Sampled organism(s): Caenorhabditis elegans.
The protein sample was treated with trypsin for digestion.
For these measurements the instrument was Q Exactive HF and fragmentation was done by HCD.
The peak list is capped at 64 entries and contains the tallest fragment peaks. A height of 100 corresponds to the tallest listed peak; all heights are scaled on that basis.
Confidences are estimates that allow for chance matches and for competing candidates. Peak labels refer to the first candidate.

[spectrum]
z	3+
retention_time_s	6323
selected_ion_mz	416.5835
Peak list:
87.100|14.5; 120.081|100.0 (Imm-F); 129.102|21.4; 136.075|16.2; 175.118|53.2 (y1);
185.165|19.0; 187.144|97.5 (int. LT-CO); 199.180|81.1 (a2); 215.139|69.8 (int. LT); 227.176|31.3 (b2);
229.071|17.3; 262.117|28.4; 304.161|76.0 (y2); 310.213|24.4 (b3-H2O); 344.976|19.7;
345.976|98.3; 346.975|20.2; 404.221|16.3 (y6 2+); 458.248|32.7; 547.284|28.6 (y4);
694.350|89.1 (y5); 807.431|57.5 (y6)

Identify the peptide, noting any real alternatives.
LLTLIFKDER (prob. 0.99)

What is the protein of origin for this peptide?
COP9 signalosome complex subunit 4 (csn-4, Q9N359), residues 258 to 267.

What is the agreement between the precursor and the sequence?
The theoretical m/z is 416.5835, which gives an error of +0.1 ppm.

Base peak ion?
It is Imm-F at m/z 120.081: the immonium ion of phenylalanine.